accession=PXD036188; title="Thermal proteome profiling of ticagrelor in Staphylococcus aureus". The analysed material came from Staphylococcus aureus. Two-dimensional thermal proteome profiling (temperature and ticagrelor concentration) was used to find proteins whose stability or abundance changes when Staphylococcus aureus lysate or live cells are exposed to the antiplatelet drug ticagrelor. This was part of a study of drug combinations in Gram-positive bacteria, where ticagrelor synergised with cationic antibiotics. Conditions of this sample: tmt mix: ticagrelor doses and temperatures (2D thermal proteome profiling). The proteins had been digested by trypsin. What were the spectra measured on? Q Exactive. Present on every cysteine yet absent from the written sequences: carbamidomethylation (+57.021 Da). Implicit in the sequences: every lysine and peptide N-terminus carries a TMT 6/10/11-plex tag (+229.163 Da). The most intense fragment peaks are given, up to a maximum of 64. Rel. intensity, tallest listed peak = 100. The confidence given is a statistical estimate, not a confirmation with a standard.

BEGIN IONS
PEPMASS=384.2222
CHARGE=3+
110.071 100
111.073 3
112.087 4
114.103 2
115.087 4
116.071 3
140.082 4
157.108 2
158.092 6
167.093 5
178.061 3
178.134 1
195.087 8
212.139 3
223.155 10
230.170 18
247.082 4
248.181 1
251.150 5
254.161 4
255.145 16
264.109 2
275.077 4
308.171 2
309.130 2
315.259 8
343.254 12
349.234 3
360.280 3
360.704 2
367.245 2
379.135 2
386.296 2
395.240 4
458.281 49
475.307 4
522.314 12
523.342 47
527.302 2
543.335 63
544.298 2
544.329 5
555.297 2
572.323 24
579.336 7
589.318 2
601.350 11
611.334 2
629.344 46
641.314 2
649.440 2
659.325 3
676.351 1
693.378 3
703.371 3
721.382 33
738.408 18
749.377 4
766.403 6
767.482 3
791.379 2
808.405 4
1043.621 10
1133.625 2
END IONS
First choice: IDNGHIPR (prob. 0.99)
Molecular formula: C47[13C]4H84N15[15N]O14
Precursor mass error: -0.8 ppm
Bonds covered: 5 of 7
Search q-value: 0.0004
Precursor neutral mass: 1149.645 Da
Annotated peaks: {"110.071": "imm H", "111.073": "imm H isotope", "112.087": "imm R-NH3", "157.108": "y1-H2O", "158.092": "y1-NH3", "167.093": "GH-CO internal", "195.087": "GH internal", "223.155": "HI-CO internal", "230.170": "whole tag", "251.150": "HI internal", "254.161": "y2-H2O", "255.145": "y2-NH3", "308.171": "GHI internal", "309.130": "NGH internal", "315.259": "a1", "343.254": "b1", "367.245": "y3-H2O", "458.281": "b2", "522.314": "y4", "544.329": "a3", "555.297": "b3-NH3", "572.323": "b3", "579.336": "y5", "601.350": "a4", "611.334": "b4-H2O", "629.344": "b4", "676.351": "y6-NH3", "693.378": "y6", "738.408": "a5", "749.377": "b5-NH3", "766.403": "b5", "791.379": "y7-NH3", "808.405": "y7"}